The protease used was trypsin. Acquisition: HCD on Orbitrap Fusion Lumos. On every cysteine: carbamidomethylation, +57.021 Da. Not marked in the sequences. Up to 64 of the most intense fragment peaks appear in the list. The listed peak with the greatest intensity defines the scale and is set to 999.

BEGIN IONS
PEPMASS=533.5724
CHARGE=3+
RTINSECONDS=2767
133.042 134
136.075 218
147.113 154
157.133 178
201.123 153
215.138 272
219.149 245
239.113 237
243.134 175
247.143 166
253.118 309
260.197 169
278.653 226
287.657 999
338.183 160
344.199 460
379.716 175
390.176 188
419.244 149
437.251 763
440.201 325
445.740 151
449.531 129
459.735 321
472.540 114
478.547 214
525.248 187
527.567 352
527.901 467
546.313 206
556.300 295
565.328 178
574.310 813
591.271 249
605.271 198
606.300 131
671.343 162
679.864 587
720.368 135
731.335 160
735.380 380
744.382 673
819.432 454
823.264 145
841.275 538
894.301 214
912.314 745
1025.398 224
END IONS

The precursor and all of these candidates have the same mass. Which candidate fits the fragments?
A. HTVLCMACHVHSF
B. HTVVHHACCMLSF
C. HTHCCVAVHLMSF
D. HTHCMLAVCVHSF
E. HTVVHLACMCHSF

E, which is HTVVHLACMCHSF. Compare the matched b and y ions: 6 for A, 8 for B, 3 for C, 5 for D and 16 for E.

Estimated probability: 0.99
Marked peaks:
133.042	imm. C(cam)
201.123	int. TV
239.113	b2+
253.118	y2+
278.653	b5-H2O++
287.657	b5++
338.183	b3+
344.199	b6++
379.716	b7++
390.176	y3+
419.244	b4-H2O+
437.251	b4+
459.735	b8++
525.248	b9++
527.567	p-H2O+++
527.901	p-NH3+++
546.313	a5+
556.300	b5-H2O+
574.310	b5+
605.271	b10++
731.335	y12++
823.264	y6-H2O+
841.275	y6+
894.301	y7-H2O+
912.314	y7+
1025.398	y8+